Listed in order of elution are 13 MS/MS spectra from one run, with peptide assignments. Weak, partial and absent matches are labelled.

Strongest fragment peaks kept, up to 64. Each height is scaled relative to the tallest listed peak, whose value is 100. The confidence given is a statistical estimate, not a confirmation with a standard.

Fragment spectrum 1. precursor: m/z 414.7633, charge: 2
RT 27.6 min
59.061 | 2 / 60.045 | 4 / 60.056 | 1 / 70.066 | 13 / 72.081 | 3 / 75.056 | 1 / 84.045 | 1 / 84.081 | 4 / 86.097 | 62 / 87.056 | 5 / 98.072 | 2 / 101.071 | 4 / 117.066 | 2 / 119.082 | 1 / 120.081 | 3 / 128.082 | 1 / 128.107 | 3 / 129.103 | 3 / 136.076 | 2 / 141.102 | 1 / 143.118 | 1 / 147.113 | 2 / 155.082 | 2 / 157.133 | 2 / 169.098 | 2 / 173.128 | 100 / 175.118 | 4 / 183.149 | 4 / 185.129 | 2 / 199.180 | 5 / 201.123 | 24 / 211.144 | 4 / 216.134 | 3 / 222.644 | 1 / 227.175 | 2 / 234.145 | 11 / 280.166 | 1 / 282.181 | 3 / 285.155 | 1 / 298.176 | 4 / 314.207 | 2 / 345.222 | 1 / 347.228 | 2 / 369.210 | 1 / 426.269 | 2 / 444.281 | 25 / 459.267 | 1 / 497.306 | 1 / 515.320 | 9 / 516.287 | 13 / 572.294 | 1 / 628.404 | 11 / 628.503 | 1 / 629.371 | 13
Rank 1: no confident match

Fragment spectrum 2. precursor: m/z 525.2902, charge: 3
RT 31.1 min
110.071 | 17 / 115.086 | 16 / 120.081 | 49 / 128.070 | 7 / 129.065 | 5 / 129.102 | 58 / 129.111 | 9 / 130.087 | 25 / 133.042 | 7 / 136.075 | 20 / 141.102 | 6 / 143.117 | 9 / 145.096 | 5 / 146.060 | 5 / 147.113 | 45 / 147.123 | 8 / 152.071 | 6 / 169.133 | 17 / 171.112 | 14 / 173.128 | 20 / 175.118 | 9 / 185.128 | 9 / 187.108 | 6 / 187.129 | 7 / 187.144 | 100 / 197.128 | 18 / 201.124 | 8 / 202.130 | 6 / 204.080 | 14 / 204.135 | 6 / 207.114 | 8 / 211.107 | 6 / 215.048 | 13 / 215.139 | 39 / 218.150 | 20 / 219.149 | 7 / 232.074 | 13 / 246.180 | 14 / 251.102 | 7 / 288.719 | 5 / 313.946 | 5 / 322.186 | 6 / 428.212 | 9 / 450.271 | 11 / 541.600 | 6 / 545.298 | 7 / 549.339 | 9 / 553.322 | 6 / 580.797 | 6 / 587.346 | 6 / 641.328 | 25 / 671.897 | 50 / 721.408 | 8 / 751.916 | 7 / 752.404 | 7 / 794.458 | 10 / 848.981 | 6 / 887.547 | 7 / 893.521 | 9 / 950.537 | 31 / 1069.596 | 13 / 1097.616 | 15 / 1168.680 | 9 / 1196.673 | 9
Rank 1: AC[Carbamidomethyl]GIERPAAVVGFVK
Confidence: 99%
Cleavages seen: 9 of 14; Protein match: Ribosomal protein L7Ae (HMP0721_1516, E6MHN8); Residues the ladder does not order: G3-R6, P7-A8, A9-V10
Interpreted peaks: y1-H2O+ (129.102), y13++ (671.897), imm. F (120.081), y1+ (147.113), y1-NH3+ (130.087), y3++ (197.128), y2+ (246.180), a2+ (204.080), b2+ (232.074), y4+ (450.271), y5+ (549.339), b8++ (428.212), y14++ (751.916), y9+ (887.547), imm. C(cam) (133.042)

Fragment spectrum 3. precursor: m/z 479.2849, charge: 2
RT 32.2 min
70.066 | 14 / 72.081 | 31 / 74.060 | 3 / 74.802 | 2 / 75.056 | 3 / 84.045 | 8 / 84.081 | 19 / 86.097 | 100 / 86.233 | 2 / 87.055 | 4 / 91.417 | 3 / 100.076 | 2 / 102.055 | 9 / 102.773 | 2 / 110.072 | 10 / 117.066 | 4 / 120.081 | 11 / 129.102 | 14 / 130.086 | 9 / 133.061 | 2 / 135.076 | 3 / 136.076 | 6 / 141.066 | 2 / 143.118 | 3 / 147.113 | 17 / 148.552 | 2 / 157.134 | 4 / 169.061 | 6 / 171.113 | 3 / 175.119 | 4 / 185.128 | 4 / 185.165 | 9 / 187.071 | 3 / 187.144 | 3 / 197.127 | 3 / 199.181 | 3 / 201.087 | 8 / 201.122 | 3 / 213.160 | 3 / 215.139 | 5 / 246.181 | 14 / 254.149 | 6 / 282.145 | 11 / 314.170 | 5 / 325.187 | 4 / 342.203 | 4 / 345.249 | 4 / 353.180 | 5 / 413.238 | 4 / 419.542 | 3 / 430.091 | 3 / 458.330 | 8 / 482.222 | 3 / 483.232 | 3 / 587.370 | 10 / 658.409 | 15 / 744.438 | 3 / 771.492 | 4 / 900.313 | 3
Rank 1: EGLAELVVK
Confidence: 99%
Cleavages seen: 7 of 8; Protein match: CTP synthase (pyrG, E6MJ28); Residues the ladder does not order: E1-G2
Interpreted peaks: imm. L/I (86.097), imm. V (72.081), imm. K-NH3 (84.081), y1+ (147.113), y6+ (658.409), y2+ (246.181), y1-H2O+ (129.102), b3-H2O+ (282.145), y5+ (587.370), y1-NH3+ (130.086), a1+ (102.055), LV-CO internal (185.165), imm. E-H2O (84.045), AE internal (201.087), y4+ (458.330), b2-H2O+ (169.061), LAE internal (314.170), b4-H2O+ (353.180), ELV internal (342.203), LA internal (185.128), LA-CO internal (157.134), y7+ (771.492), y3+ (345.249), AELV internal (413.238), b5-H2O+ (482.222), b2+ (187.071), GL-CO internal (143.118), GL internal (171.113), LV internal (213.160)

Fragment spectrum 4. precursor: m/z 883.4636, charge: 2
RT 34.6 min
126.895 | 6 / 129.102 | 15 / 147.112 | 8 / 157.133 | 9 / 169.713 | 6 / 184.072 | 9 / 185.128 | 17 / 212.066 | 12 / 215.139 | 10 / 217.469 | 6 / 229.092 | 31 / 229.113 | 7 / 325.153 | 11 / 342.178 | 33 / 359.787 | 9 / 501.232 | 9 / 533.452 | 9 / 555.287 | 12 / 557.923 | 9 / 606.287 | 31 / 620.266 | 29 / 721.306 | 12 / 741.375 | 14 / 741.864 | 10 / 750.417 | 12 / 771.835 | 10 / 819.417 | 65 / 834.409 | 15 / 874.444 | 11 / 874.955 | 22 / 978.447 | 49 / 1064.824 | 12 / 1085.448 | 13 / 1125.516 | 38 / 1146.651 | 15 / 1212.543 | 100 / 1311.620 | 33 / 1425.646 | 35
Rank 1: unknown

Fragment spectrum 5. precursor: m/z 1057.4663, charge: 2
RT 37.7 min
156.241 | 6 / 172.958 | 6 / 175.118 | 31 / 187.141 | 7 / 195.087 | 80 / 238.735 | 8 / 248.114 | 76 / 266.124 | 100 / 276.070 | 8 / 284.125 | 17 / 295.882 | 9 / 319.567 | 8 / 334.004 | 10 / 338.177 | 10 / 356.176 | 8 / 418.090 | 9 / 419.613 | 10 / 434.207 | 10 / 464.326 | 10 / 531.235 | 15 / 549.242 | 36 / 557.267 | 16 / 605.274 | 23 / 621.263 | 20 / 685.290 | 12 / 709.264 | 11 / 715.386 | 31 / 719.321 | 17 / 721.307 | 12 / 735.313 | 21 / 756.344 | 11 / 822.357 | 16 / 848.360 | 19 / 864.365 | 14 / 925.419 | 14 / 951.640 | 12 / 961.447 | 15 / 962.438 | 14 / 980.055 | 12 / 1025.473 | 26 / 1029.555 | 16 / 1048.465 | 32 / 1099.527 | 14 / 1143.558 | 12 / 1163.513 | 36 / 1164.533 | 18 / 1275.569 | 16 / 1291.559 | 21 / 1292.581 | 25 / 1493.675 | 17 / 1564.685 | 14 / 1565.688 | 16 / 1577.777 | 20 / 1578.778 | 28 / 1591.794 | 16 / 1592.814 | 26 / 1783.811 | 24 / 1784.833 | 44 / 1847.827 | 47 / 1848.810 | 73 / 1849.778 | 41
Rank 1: unidentified

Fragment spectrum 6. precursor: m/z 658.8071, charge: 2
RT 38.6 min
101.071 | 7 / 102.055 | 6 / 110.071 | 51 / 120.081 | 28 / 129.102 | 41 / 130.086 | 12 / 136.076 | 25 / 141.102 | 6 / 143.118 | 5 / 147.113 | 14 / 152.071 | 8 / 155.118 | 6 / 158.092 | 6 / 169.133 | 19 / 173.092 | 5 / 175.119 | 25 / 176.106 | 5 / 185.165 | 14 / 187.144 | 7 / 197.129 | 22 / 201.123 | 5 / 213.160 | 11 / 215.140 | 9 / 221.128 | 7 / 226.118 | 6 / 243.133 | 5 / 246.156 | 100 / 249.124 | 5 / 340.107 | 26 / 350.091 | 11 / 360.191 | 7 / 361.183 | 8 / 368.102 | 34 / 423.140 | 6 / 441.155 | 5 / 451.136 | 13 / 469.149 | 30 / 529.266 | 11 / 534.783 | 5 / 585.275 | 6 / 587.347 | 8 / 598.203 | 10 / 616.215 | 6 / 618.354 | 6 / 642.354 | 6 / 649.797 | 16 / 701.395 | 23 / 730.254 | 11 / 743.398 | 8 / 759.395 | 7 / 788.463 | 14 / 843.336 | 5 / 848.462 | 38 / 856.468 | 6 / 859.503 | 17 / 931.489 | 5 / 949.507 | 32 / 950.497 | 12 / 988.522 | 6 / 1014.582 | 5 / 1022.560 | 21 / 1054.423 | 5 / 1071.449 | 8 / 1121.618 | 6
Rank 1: unknown

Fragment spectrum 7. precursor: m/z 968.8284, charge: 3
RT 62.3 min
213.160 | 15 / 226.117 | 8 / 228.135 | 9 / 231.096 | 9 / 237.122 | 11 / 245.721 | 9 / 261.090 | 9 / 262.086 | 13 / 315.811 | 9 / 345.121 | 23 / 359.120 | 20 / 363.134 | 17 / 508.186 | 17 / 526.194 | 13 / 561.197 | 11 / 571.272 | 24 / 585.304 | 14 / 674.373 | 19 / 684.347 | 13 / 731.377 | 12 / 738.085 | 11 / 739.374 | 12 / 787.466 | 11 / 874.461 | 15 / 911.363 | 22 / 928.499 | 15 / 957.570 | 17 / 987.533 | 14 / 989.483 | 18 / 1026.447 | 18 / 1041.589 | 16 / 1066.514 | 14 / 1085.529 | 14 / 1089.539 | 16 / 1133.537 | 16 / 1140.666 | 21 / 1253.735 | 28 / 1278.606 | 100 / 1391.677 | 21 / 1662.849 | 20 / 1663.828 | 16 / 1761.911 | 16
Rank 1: unassigned

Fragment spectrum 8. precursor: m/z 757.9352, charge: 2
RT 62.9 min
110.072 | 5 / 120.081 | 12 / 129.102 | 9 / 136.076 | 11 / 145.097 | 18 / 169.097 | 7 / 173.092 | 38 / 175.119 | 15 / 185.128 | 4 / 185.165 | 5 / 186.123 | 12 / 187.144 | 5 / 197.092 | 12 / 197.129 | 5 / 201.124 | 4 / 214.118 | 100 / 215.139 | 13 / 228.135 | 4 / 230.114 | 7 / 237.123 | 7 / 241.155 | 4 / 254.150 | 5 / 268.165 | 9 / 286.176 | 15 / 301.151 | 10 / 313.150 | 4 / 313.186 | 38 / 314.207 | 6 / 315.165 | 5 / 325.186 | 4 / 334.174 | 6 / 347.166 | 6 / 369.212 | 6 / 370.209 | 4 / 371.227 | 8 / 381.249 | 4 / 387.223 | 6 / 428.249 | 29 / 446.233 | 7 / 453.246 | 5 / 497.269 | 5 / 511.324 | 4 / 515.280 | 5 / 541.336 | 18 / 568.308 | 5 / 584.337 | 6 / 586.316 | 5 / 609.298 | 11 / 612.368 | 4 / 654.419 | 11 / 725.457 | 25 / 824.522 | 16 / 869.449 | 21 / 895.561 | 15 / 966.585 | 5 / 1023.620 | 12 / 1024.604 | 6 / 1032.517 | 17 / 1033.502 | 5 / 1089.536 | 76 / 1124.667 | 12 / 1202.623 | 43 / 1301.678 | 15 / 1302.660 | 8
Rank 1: unknown

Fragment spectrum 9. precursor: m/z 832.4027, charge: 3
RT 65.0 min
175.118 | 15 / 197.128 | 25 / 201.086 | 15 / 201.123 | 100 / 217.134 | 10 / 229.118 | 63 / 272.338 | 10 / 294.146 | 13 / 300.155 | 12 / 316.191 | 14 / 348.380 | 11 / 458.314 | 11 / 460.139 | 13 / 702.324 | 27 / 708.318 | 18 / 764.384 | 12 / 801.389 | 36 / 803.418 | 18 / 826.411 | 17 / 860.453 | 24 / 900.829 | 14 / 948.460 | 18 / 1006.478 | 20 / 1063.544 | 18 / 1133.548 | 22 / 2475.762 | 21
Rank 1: not identified

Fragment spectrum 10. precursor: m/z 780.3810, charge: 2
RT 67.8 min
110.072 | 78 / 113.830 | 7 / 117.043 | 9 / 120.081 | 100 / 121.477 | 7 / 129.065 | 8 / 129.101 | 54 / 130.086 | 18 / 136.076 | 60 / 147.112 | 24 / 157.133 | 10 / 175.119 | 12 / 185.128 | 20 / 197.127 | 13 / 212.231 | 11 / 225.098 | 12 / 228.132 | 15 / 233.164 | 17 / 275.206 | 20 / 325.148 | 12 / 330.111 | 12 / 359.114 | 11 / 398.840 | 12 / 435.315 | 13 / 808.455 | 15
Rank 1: unknown

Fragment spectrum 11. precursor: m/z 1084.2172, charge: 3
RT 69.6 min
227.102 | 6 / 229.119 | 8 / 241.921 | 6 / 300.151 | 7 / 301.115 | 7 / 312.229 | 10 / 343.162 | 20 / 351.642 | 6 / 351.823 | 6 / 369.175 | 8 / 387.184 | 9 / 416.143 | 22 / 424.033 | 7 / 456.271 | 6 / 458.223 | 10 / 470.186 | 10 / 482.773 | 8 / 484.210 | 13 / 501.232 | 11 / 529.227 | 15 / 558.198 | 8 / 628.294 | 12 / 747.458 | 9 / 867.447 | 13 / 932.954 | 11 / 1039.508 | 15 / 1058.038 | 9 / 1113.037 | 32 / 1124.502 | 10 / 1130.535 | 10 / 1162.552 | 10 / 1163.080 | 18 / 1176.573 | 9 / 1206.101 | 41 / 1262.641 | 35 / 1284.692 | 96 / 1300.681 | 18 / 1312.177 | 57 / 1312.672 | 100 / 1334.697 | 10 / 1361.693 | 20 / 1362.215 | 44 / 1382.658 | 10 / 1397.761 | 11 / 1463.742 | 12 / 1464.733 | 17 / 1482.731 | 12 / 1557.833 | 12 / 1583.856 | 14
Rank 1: unknown

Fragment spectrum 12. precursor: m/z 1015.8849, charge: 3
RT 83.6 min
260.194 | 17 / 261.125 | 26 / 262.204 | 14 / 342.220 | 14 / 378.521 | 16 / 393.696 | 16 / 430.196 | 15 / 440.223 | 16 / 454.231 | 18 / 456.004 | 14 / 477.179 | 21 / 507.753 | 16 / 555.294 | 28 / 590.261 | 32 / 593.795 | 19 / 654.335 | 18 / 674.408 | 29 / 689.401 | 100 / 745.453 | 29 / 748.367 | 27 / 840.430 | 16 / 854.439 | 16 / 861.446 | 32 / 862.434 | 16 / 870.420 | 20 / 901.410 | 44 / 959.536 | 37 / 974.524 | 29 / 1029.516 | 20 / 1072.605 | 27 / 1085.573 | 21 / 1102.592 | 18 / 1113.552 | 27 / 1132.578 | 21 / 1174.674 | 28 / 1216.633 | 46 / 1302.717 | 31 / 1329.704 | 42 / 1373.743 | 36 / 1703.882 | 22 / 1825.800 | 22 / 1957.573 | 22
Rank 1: unassigned

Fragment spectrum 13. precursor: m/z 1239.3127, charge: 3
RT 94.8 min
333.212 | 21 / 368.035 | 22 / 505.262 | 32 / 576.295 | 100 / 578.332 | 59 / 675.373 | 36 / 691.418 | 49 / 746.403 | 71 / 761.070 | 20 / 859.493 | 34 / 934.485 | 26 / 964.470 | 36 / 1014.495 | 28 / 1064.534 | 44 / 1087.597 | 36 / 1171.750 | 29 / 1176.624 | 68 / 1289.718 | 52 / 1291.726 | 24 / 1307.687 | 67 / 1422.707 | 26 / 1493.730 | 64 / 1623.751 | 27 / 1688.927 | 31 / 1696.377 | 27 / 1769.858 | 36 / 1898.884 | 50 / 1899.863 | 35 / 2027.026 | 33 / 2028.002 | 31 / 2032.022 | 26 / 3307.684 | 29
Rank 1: unassigned

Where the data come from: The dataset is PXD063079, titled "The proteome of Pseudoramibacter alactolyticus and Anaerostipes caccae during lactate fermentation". Organisms in this study: Anaerostipes caccae and Pseudoramibacter alactolyticus. Proteomics of the chain-elongating bacteria Pseudoramibacter alactolyticus and Anaerostipes caccae grown on lactate with added acetate. For P. alactolyticus, the effect of leaving out acetate on the soluble proteome was also tested by comparing cultures grown on lactate with and without acetate. Experimental condition: material: cells; time: mid-exponential phase. The proteins underwent trypsin digestion. Note that the data were acquired on Q Exactive with HCD fragmentation.